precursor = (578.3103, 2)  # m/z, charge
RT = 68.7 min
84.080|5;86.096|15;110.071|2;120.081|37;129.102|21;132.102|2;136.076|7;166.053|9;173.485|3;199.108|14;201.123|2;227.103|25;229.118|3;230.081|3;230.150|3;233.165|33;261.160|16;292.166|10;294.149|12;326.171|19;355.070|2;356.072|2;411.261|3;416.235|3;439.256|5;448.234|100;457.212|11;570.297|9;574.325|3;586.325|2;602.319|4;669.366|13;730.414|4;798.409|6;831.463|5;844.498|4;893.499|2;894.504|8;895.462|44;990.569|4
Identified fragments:
ion	m/z
y1	166.053
y2	294.149
y3	457.212
y4	570.297
y5	669.366
y6	798.409
y7	895.462
y7 2+	448.234
b2	261.160
b5	586.325
b8	990.569
y2-CH4SO	230.150
y7-CH4SO	831.463
y7-CH4SO 2+	416.235
a2	233.165
internal PE-CO	199.108
internal EV-CO	201.123
internal PE	227.103
internal EV	229.118
internal YK	292.166
internal PEV	326.171
internal LPEV	439.256
internal PEVIY	602.319
internal PEVIYK	730.414
imm K-NH3	84.080
imm L/I	86.096
imm F	120.081
imm Y	136.076
Match: FLPEVIYKM[+15.9949], 0.99
Monoisotopic mass: 1154.6046 Da
Precursor error: +1.3 ppm
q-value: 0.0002
Source protein: Glycerophosphodiester phosphodiesterase 1 (GDE1, Q9NZC3)
Position in protein: 205-213
Measured neutral mass: 1154.606 Da
Stretches of unproven order: F1-L2

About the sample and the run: Source organism: Homo sapiens. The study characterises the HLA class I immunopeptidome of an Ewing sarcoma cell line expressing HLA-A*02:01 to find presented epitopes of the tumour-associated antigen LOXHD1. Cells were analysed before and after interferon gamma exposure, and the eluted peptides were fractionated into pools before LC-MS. The sample: run type: fraction series; strain: SK-N-MC expressing HLA-A*02:01; material: cells; health: Ewing sarcoma; treatment: interferon gamma; dose: 100 IU/mL; time: 24 h; extract: HLA class I peptides (bb7.2 immunoprecipitation); fraction: 1. Protease: none. The instrument was Orbitrap Fusion, and the fragmentation method was HCD.